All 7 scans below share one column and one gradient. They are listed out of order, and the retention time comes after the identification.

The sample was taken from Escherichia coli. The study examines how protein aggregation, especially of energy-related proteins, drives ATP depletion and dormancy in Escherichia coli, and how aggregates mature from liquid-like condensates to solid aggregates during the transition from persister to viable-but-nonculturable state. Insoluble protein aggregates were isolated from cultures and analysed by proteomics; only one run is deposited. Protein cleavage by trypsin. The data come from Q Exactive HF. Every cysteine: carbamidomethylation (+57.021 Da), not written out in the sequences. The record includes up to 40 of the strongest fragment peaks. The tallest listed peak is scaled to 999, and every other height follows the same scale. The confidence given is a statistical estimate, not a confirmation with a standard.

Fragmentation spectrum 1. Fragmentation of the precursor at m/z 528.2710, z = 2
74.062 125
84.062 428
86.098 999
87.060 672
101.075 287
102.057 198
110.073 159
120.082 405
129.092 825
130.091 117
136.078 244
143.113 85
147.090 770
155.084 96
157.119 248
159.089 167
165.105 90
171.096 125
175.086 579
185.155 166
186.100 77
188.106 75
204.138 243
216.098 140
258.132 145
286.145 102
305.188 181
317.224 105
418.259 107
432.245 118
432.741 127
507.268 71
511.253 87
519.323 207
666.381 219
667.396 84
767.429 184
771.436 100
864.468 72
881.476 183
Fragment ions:
305.188  y3 +GTK
418.259  y4 +L
519.323  y5 +T
666.381  y6 +F
767.429  y7 +T
881.476  y8 +N
86.098  Imm-L/I
120.082  Imm-F
Best match: SSNTFTLGTK - 99%
RT (min): 27.3

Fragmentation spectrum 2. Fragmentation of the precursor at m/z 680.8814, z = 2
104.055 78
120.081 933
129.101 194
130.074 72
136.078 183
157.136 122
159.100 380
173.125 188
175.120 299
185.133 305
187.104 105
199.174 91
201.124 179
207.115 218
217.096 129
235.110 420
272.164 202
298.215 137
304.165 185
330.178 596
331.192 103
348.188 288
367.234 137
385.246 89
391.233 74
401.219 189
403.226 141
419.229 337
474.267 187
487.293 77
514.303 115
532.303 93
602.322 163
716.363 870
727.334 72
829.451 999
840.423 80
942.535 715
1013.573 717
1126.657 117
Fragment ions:
175.120  y1 +R
304.165  y2 +E
403.226  y3 +V
474.267  y4 +A
602.322  y5 +Q
716.363  y6 +N
829.451  y7 +L
942.535  y8 +L
1013.573  y9 +A
1126.657  y10 +I
235.110  b2 +FS
348.188  b3 +I
419.229  b4 +A
532.303  b5 +L
217.096  b2-H2O
330.178  b3-H2O
401.219  b4-H2O
514.303  b5-H2O
207.115  a2
391.233  a4
201.124  internal SI
298.215  internal IAL
385.246  internal SIAL
120.081  Imm-F
Best match: FSIALLNQAVER - 99%
RT (min): 37.6

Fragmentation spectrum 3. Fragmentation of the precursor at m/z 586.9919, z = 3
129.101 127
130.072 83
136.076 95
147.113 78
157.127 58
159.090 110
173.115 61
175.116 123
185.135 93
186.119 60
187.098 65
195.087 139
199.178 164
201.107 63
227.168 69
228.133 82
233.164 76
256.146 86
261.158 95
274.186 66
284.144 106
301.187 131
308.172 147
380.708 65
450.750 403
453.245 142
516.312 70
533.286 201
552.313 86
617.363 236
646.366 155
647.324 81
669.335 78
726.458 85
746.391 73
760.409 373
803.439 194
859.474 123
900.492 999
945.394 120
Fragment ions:
175.116  y1 +R
274.186  y2 +V
516.312  y4 +EL
617.363  y5 +T
803.439  y6 +W
900.492  y7 +P
450.750  y7++
195.087  b2 +GH
308.172  b3 +I
533.286  b6 +PGA
646.366  b7 +L
760.409  b8 +N
380.708  b8++
859.474  b9 +V
228.133  internal LN
453.245  internal PGALN
552.313  internal PGALNV
159.090  Imm-W
Best match: GHIPGALNVPWTELVR - 99%
RT (min): 37.4

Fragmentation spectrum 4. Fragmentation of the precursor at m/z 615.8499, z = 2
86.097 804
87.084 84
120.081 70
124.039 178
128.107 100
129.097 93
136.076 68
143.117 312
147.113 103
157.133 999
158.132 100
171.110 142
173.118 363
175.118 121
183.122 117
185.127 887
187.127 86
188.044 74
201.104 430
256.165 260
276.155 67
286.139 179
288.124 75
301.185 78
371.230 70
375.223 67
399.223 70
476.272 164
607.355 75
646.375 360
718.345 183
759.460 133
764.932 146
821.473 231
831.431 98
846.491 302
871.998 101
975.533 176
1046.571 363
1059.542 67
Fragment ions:
147.113  y1 +K
276.155  y2 +E
375.223  y3 +V
476.272  y4 +T
646.375  y6 +GI
759.460  y7 +I
846.491  y8 +S
975.533  y9 +E
1046.571  y10 +A
185.127  b2 +AL
256.165  b3 +A
371.230  y7-H2O++
157.133  a2
86.097  Imm-L/I
Best match: ALAESIGITVEK - 99%
RT (min): 32.0

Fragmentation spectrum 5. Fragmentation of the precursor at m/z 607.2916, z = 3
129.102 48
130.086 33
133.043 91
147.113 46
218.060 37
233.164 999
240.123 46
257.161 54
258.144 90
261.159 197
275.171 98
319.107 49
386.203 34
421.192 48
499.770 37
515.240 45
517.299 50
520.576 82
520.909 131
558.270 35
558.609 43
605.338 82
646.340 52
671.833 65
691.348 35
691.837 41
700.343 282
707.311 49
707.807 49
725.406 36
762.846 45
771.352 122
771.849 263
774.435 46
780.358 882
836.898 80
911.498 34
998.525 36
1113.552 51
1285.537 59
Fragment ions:
147.113  y1 +K
275.171  y2 +Q
517.299  y4 +LE
646.340  y5 +E
774.435  y6 +K
911.498  y7 +H
998.525  y8 +S
499.770  y8++
1113.552  y9 +D
671.833  y11++ +TQ
700.343  y12++ +G
780.358  y13++ +C
520.576  y13+++
836.898  y14++ +I
558.270  y14+++
261.159  b2 +FI
421.192  b3 +C
707.311  b6 +GTQ
129.102  y1-H2O
130.086  y1-NH3
257.161  y2-H2O
258.144  y2-NH3
386.203  y3-H2O
691.837  y12-NH3++
771.352  y13-H2O++
771.849  y13-NH3++
233.164  a2
218.060  internal CG
319.107  internal CGT
133.043  Imm-C(cam)
520.909  y13+++ isotope
558.609  y14+++ isotope
Best match: FICGTQDSHKELEQK - 99%
RT (min): 24.0

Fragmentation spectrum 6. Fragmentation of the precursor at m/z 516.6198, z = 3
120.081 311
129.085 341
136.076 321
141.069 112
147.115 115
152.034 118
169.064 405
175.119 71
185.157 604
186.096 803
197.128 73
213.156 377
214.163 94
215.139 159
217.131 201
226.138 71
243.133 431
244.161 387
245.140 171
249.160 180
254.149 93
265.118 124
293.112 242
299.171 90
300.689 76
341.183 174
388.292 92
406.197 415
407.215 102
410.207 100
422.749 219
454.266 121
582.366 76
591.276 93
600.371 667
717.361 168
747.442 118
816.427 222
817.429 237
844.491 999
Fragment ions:
147.115  y1 +K
388.292  y3 +KL
600.371  y5 +PD
300.689  y5++
747.442  y6 +F
844.491  y7 +P
422.749  y7++
299.171  b3 +GQI
591.276  b5 +EY
582.366  y5-H2O
410.207  b4-H2O
341.183  internal PDK
406.197  internal IEY
454.266  internal PDKL
120.081  Imm-F
136.076  Imm-Y
Best match: GQIEYIPFPDKLK - 99%
RT (min): 34.3

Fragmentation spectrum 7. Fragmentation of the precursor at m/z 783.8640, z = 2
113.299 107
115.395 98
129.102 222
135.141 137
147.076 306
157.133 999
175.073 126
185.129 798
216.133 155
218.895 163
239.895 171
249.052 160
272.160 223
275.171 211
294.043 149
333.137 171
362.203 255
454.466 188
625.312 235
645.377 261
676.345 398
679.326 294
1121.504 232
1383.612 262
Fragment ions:
147.076  y1 +Q
275.171  y2 +K
362.203  y3 +S
679.326  y6 +STE
1121.504  y10
185.129  b2 +AI
272.160  b3 +S
157.133  a2
216.133  internal SK
Best match: AISSSQENASTESKQ - 99%
RT (min): 17.8